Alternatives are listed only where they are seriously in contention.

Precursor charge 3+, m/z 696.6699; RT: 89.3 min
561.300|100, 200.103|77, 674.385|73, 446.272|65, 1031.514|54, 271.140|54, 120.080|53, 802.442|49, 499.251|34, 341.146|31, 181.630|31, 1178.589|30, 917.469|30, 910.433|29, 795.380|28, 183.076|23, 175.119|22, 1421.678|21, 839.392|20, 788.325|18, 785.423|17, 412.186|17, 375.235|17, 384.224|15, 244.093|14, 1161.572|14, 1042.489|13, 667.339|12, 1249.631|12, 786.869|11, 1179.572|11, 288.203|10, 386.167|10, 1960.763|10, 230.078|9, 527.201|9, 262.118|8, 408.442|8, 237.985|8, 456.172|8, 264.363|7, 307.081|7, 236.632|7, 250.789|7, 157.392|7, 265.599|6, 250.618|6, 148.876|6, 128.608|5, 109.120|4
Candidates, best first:
1) AQALDPAGDAFNDQLDASIR - 0.99
Calculated mass: 2086.9920 Da
Explained intensity: 81%
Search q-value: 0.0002
Measured neutral mass: 2086.988 Da
Explained peaks: 120.080 immonium F | 175.119 y1 | 183.076 b2-NH3 | 200.103 b2 | 230.078 internal ND | 244.093 internal DQ | 262.118 internal FN | 271.140 b3 | 288.203 y2 | 341.146 internal DPAG | 375.235 y3 | 384.224 b4 | 412.186 internal PAGDA | 446.272 y4 | 499.251 b5 | 561.300 y5 | 667.339 b7 | 674.385 y6 | 785.423 y7-NH3 | 786.869 y15-NH3++ | 795.380 y15++ | 802.442 y7 | 839.392 b9 | 910.433 b10 | 917.469 y8 | 1031.514 y9 | 1178.589 y10 | 1421.678 y13

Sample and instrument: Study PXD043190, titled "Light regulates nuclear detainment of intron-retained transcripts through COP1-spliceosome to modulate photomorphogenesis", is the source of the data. The sample comes from Arabidopsis thaliana. Sample conditions: genotype: DCS3 overexpression (HA tag); treatment: immunoprecipitation bait DCS3 (HA tag). Digestion: trypsin. Instrument: Orbitrap Fusion (fragmentation by HCD).